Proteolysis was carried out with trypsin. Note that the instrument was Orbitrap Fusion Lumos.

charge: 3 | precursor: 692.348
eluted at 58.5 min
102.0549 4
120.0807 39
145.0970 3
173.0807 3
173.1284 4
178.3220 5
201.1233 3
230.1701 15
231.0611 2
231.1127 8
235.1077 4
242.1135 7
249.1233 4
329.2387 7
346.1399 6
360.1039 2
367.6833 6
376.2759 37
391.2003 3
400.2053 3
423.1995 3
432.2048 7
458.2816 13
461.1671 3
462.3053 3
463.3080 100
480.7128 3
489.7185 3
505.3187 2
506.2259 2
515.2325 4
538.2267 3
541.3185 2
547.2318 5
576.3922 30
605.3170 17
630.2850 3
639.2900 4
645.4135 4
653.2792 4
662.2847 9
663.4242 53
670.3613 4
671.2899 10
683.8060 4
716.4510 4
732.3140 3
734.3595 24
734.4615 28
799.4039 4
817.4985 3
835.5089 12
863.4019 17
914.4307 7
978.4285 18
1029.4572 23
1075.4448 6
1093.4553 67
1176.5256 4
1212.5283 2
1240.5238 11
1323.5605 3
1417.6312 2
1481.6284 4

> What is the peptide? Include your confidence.
(tmt)-VEM(ox)EEDDFTASLSK(tmt)
Certainty: 99%
Other possibilities: none in contention

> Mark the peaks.
376.2759 (y1); 463.3080 (y2); 576.3922 (y3); 663.4242 (y4); 734.4615 (y5); 835.5089 (y6); 329.2387 (b1); 458.2816 (b2); 605.3170 (b3); 734.3595 (b4); 863.4019 (b5); 978.4285 (b6); 1093.4553 (b7); 1240.5238 (b8); 645.4135 (y4-H2O); 716.4510 (y5-H2O); 817.4985 (y6-H2O); 541.3185 (b3-CH4SO); 670.3613 (b4-CH4SO); 799.4039 (b5-CH4SO); 914.4307 (b6-CH4SO); 1029.4572 (b7-CH4SO); 1075.4448 (b7-H2O); 1176.5256 (b8-CH4SO); 1323.5605 (b9-H2O); 1481.6284 (b11-H2O); 1212.5283 (a8); 173.1284 (int SL-CO); 201.1233 (int SL); 231.0611 (int DD); 231.1127 (int FT-H2O); 249.1233 (int FT); 360.1039 (int EDD); 102.0549 (Imm-E); 120.0807 (Imm-F); 230.1701 (tag ion)